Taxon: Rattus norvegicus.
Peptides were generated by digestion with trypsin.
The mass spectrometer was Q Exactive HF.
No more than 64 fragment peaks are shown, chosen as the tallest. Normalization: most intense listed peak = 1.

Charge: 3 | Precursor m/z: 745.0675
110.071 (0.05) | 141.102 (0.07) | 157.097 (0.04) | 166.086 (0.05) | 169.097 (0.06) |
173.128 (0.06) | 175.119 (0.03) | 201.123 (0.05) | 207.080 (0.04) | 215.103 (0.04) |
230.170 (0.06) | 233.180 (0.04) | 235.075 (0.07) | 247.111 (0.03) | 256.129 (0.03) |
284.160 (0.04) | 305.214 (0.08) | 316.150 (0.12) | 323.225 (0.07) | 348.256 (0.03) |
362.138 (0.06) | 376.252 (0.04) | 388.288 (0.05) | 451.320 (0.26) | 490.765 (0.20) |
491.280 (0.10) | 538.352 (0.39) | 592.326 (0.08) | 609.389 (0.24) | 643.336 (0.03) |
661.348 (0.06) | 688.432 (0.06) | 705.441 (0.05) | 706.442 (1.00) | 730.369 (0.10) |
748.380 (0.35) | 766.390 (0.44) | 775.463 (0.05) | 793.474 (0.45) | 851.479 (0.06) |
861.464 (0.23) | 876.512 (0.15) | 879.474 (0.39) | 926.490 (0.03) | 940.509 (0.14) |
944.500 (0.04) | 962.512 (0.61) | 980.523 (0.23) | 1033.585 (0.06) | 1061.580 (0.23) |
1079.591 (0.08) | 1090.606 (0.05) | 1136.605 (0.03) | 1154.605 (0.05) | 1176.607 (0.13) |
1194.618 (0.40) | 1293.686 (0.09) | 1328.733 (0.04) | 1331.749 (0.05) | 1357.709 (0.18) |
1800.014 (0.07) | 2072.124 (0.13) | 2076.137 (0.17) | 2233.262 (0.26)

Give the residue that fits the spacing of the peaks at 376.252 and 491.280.
The residue matching the gap of 115.028 is aspartate (D), residue mass 115.027.

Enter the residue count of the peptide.
Peptide length = 16 residues.

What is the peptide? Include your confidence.
(tmtpro)-ADTSSLTVDVM(ox)SPASK(tmtpro)
Estimated probability: 0.99

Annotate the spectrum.
y1 at 451.320, y2 at 538.352, y3 at 609.389, y4 at 706.442, y5 at 793.474, y6 at 940.509, y8 at 1154.605, b1 at 376.252, b2 at 491.280, b3 at 592.326, b5 at 766.390, b6 at 879.474, b7 at 980.523, b8 at 1079.591, b9 at 1194.618, b10 at 1293.686, y4-H2O at 688.432, y5-H2O at 775.463, y6-CH4SO at 876.512, y8-CH4SO at 1090.606, b4-H2O at 661.348, b5-H2O at 748.380, b6-H2O at 861.464, b7-H2O at 962.512, b8-H2O at 1061.580, b9-H2O at 1176.607, a1 at 348.256, a6 at 851.479, internal PA-CO at 141.102, internal PA at 169.097, internal SL-CO at 173.128, internal SL at 201.123, internal M(ox)S-CO at 207.080, internal VD at 215.103, internal M(ox)S at 235.075, internal VM(ox) at 247.111, internal SPA at 256.129, internal TVD at 316.150, internal DVM(ox) at 362.138, cleaved tag at 305.214

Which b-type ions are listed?
b1, b2, b3, b5, b6, b7, b8, b9 and b10.

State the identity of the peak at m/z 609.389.
m/z 609.389 corresponds to y3, i.e. the last 3 residues (ASK), charge 1+.

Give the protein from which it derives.
Golgi reassembly-stacking protein 2 (Gorasp2, Q9R064), residues 407 to 422.

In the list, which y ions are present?
y1, y2, y3, y4, y5, y6 and y8.